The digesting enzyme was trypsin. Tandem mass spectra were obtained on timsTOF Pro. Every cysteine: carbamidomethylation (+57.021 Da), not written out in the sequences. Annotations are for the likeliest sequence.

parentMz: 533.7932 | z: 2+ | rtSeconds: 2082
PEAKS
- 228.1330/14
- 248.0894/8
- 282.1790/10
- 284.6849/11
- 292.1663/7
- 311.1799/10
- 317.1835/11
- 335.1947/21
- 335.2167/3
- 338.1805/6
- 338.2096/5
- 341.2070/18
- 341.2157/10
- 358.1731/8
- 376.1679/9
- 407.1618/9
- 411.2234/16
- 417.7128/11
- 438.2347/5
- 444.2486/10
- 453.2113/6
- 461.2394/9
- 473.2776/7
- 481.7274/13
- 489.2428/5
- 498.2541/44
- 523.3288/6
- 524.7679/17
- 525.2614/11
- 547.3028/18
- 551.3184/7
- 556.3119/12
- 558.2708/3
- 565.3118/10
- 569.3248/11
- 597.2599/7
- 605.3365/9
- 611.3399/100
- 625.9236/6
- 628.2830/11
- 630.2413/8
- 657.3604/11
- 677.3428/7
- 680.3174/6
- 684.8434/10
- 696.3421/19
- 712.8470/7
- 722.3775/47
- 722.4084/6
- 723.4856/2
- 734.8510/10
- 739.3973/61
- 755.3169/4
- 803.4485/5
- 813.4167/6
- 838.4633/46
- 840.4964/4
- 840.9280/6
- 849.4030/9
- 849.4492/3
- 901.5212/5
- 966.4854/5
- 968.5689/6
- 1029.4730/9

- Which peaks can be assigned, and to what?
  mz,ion
228.1330,int(VQ)
317.1835,y3-H2O+
335.1947,y3+
341.2157,int(VQL)
411.2234,y7-NH3++
438.2347,b4-H2O+
498.2541,y4+
551.3184,b5-H2O+
569.3248,b5+
611.3399,y5+
722.3775,y6-NH3+
739.3973,y6+
838.4633,y7+

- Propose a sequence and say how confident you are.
  EVVQLYTSK (confidence 0.99)

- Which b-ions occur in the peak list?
  b5.

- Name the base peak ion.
  For m/z 611.3399, the assignment is y5+: the last 5 residues (LYTSK), charge 1+.